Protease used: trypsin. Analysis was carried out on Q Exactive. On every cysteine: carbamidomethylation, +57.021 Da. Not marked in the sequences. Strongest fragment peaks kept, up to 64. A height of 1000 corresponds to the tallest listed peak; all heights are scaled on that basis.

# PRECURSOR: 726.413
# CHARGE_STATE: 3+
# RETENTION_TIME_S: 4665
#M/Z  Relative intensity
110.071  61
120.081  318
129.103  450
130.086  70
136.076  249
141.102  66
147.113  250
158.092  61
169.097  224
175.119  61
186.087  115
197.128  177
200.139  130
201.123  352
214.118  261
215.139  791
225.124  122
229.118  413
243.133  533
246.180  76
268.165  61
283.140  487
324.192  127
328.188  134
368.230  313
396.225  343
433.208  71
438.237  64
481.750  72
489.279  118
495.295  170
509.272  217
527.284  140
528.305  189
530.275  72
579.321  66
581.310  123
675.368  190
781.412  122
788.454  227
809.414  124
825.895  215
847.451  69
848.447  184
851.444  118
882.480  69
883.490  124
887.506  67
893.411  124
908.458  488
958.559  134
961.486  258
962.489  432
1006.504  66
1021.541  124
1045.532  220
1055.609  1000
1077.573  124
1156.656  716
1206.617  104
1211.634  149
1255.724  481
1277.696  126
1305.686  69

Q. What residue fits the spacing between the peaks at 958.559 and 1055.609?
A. The step is 97.050; proline (P) has residue mass 97.053 and matches it.

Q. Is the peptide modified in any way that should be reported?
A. None.

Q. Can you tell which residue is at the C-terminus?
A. K, lysine.

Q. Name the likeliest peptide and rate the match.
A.
1) ELVNAPANIVTPAVLAEEAKK | 95%

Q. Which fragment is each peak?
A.
| m/z | ion |
|---|---|
| 1055.609 | y10+ |
| 215.139 | a2+ |
| 1156.656 | y11+ |
| 243.133 | b2+ |
| 283.140 | int. NAP |
| 1255.724 | y12+ |
| 129.103 | y1-H2O+ |
| 396.225 | int. PANI |
| 147.113 | y1+ |
| 788.454 | y7+ |
| 509.272 | b5-H2O+ |
| 675.368 | y6+ |
| 528.305 | y10++ |
| 495.295 | int. PANIV |
| 527.284 | b5+ |
| 958.559 | y9+ |
| 324.192 | b3-H2O+ |
| 809.414 | b8+ |
| 225.124 | b2-H2O+ |
| 130.086 | y1-NH3+ |
| 438.237 | b4-H2O+ |
| 268.165 | int. PAV |

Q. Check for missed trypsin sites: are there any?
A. 1 skipped, after K20.

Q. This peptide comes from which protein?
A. Leucine aminopeptidase A1, chloroplastic (LAPA1, Q10712), residues 260 to 280 (other genes whose proteins hold it: 2).

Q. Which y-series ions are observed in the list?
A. y1, y6, y7, y9, y10, y11 and y12.

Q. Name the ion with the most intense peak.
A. mz=1055.609; ion=y10+; description=the last 10 residues (PAVLAEEAKK), charge 1+